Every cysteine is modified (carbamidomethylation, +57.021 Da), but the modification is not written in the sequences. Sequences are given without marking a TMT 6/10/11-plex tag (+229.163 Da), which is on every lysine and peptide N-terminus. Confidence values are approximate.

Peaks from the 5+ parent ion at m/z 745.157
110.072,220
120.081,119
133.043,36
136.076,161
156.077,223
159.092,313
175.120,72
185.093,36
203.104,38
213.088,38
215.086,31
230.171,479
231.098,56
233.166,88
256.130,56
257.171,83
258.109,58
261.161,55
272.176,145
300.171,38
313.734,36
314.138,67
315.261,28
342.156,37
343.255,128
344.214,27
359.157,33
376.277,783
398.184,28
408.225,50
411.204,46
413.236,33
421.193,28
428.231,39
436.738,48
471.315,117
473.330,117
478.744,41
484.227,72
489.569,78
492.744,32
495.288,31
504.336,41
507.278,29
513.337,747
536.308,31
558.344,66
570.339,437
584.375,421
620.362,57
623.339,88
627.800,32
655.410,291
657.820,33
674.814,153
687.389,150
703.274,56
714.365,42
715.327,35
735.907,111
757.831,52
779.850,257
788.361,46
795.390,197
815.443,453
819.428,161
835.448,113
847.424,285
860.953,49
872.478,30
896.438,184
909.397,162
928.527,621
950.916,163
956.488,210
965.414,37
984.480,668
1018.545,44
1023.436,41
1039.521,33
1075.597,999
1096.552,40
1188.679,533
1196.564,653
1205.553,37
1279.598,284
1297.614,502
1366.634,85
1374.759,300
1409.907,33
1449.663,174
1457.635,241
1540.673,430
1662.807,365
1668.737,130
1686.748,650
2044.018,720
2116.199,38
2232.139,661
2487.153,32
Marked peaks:
- 376.277: y1 +K
- 513.337: y2 +H
- 257.171: y2²⁺
- 584.375: y3 +A
- 655.410: y4 +A
- 815.443: y5 +C
- 408.225: y5²⁺
- 928.527: y6 +L
- 1075.597: y7 +F
- 1188.679: y8 +I
- 1374.759: y9 +W
- 343.255: b1 +L
- 471.315: b2 +Q
- 558.344: b3 +S
- 687.389: b4 +E
- 847.424: b5 +C
- 984.480: b6 +H
- 492.744: b6²⁺
- 1196.564: b8 +PD
- 1297.614: b9 +T
- 1457.635: b10 +C
- 779.850: b11²⁺ +T
- 1686.748: b12 +Q
- 909.397: b13²⁺ +M
- 484.227: b6-NH3²⁺
- 1279.598: b9-H2O
- 1540.673: b11-H2O
- 1668.737: b12-H2O
- 950.916: b14-H2O²⁺
- 315.261: a1
- 819.428: a5
- 956.488: a6
- 185.093: PD-CO internal
- 203.104: TE-CO internal
- 213.088: PD internal
- 231.098: TE internal
- 233.166: IF-CO internal
- 258.109: EQ internal
- 261.161: IF internal
- 272.176: WI-CO internal
- 300.171: WI internal
- 314.138: PDT internal
- 359.157: TEQ internal
- 421.193: FLC internal
- 428.231: QWI internal
- 703.274: PDTCTQ internal
- 110.072: imm H
- 120.081: imm F
- 133.043: imm C(cam)
- 159.092: imm W
- 230.171: cleaved tag
Proposed peptide: LQSECHPDTCTQMTATEQWIFLCAAHK 0.99
Modifications: only the fixed ones
Monoisotopic mass: 3720.7563 Da
Explained intensity: 71%
Cleavages seen: 21 of 26
Protein match: MOB-like protein phocein (MOB4, Q9Y3A3)
Residues the ladder does not order: P7-D8, T14-Q18

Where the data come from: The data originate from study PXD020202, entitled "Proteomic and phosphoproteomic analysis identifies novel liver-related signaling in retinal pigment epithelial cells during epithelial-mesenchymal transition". Derived from Homo sapiens. Sample details: strain: hiPSC-derived retinal pigment epithelium (from IMR-90 fibroblast iPSCs); material: cells. Enzyme: trypsin. What were the spectra measured on? Q Exactive. Processing: isotope clusters collapsed and converted to charge 1; other peaks left as measured.